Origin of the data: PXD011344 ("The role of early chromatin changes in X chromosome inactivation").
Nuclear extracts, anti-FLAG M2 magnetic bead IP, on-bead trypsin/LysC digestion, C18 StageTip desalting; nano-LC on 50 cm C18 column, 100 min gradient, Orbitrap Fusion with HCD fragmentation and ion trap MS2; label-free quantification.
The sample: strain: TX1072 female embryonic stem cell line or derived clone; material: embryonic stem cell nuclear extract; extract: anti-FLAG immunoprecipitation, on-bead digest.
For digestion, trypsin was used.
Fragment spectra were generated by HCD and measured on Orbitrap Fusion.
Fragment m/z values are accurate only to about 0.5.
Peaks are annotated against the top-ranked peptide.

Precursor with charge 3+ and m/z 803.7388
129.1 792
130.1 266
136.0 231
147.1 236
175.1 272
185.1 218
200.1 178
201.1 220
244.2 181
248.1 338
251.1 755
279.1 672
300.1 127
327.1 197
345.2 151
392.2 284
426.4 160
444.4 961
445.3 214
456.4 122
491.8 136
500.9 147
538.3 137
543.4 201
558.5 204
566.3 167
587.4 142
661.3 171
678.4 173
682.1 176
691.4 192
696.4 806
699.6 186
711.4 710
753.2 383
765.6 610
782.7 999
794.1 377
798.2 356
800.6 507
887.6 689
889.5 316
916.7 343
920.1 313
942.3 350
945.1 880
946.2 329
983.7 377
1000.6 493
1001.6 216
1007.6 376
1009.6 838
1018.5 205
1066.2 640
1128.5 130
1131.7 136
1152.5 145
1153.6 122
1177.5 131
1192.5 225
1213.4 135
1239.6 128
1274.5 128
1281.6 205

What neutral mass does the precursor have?
2408.195 Da, where the mass equals 3 times (m/z − 1.00728).

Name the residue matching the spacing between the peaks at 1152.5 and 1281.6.
The spacing comes out at 129.1. That corresponds to glutamate (E), residue mass 129.0.

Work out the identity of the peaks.
147.1 = y1 +K; 248.1 = y2 +T; 444.4 = y4 +PV; 543.4 = y5 +V; 800.6 = y8 +SGI; 887.6 = y9 +S; 1000.6 = y10 +L; 500.9 = y10^2; 916.7 = y17^2; 945.1 = y18^2 +G; 1009.6 = y19^2 +E; 1066.2 = y20^2 +L; 711.4 = y20^3; 765.6 = y21^3 +Y; 279.1 = b2 +DY; 392.2 = b3 +L; 1152.5 = b10; 1281.6 = b11 +E; 983.7 = b18^2; 129.1 = y1-H2O; 426.4 = y4-H2O; 251.1 = a2; 696.4 = b12-H2O^2 or y7-NH3; 136.0 = imm. Y; 445.3 = y4 M+1; 1001.6 = y10 M+1; 1153.6 = b10 M+1

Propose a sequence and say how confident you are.
1. DYLEGCGREEEKLSSGIVPVTK [99%]

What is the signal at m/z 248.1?
What appears at m/z 248.1 is y2, namely the last 2 residues (TK), charge 1+.

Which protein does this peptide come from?
Phostensin (Ppp1r18, Q8BQ30), residues 271 to 292.

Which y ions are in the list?
y1, y2, y4, y5, y8, y9, y10, y17, y18, y19, y20 and y21.